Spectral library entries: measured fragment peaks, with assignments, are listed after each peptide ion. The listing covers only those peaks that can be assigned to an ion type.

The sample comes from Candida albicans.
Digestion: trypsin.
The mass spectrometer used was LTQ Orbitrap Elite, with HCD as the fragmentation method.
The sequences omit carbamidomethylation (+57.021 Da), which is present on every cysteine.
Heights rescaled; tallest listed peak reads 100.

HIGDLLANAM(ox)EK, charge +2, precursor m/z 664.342
102.056, 7 (immonium E)
110.072, 100 (immonium H)
129.103, 30 (y1-H2O)
130.087, 11 (y1-NH3)
147.114, 21 (y1)
223.157, 86 (a2)
251.152, 56 (b2)
258.146, 9 (y2-H2O)
405.179, 12 (y3-H2O)
423.197, 13 (b4)
536.285, 6 (b5)
632.342, 12 (p-CH4SO^2+)
649.371, 6 (b6)
679.308, 6 (y6)
905.484, 9 (b9)
1013.532, 24 (y10-CH4SO)
1077.533, 17 (y10)
Certainty: 99%

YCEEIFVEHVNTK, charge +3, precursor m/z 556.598
102.056, 11 (immonium E)
110.072, 17 (immonium H)
120.082, 72 (immonium F)
129.103, 23 (y1-H2O)
130.087, 9 (y1-NH3)
133.044, 5 (immonium C(cam))
136.077, 100 (immonium Y)
147.114, 20 (y1)
248.163, 6 (y2)
362.206, 5 (y3)
419.126, 8 (int(CEE))
598.336, 6 (y5)
727.379, 6 (y6)
826.447, 6 (y7)
973.519, 7 (y8)
Certainty: 99%